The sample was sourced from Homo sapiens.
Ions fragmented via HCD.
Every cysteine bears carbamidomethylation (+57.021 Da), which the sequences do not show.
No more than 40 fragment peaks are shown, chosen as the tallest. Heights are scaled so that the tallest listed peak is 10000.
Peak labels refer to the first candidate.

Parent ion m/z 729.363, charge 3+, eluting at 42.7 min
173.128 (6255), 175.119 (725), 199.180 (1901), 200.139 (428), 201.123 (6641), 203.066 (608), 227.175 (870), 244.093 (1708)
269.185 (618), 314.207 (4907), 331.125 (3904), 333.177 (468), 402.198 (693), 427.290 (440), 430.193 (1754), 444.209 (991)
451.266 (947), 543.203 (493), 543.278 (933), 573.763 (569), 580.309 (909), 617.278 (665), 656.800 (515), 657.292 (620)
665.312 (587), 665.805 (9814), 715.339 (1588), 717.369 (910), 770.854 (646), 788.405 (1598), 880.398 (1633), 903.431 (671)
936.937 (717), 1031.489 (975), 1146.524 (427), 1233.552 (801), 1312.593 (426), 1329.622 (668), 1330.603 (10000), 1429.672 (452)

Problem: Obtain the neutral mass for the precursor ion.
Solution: Mass (neutral) 2185.067 Da, computed as (m/z − 1.00728) × 3.

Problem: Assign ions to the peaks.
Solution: y1 = 175.119, y3 = 451.266, y4 = 580.309, y5 = 717.369, y6 = 788.405, y7 = 903.431, y8 = 1031.489, y9 = 1146.524, y9^2 = 573.763, y10 = 1233.552, y10^2 = 617.278, y11 = 1330.603, y11^2 = 665.805, y12 = 1429.672, y12^2 = 715.339, y15^2 = 880.398, y16^2 = 936.937, b2 = 201.123, b3 = 314.207, b4 = 427.290, y11-H2O = 1312.593, y11-H2O^2 = 656.800, y11-NH3^2 = 657.292, y13-NH3^2 = 770.854, a2 = 173.128, internal II-CO = 199.180, internal SD = 203.066, internal II = 227.175, internal DQ = 244.093, internal SDQ = 331.125, internal SDQV = 430.193, internal ISDQ = 444.209, internal PSDQD = 543.203

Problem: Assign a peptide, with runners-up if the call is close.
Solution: {"SIIISDQVPSDQDAHQ(deam)YLR": 0.99}

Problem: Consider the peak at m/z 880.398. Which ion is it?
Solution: The peak at m/z 880.398 belongs to y15^2, i.e. the last 15 residues (SDQVPSDQDAHQYLR), charge 2+.

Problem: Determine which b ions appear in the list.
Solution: b2, b3 and b4.

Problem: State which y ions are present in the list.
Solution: y1, y3, y4, y5, y6, y7, y8, y9, y10, y11, y12, y15 and y16.